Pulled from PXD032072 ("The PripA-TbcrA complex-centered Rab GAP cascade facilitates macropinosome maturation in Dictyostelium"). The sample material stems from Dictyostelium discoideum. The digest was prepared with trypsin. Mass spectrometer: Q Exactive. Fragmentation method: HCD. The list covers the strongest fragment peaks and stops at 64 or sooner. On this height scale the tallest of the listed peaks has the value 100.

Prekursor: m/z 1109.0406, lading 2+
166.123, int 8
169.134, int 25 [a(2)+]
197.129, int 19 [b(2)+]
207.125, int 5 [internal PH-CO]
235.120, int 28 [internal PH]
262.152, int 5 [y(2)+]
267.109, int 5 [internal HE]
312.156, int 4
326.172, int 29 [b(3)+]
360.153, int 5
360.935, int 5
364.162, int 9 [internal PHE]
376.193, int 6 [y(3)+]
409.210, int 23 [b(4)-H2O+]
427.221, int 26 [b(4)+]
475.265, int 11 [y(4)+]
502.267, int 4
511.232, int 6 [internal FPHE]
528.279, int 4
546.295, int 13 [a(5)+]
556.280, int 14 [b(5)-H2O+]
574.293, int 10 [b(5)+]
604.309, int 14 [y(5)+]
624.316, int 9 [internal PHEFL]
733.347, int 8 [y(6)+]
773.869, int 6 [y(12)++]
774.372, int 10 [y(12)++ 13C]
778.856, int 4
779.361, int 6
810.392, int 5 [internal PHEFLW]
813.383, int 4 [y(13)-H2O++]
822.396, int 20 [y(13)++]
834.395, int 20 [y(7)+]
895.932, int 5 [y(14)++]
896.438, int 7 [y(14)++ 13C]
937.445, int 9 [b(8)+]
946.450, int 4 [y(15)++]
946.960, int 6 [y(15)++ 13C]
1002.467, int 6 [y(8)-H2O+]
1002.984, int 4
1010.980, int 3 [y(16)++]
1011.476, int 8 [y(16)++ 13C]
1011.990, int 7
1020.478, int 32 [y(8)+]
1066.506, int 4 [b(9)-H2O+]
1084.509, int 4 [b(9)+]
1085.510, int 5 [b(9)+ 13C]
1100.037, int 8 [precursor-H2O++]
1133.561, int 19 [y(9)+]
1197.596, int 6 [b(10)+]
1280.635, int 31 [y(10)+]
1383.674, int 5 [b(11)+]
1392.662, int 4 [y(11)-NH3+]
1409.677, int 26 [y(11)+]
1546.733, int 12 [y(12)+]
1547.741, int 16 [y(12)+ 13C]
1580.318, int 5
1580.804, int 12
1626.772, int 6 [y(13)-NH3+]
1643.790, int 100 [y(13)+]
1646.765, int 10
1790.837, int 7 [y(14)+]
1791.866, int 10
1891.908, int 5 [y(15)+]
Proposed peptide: PVETFPHEFLWTEEVNSR
Certainty: confident
PTMs: none; Elemental formula: C102H145N25O31; Error: +5.8 ppm; Cleavages seen: 15 of 17; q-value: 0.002; Source protein: PH domain-containing protein DDB_G0275795 (DDB_G0275795, Q1ZXL0); Organism: Dictyostelium discoideum; Residues whose order the peaks leave open: P1-V2, S17-R18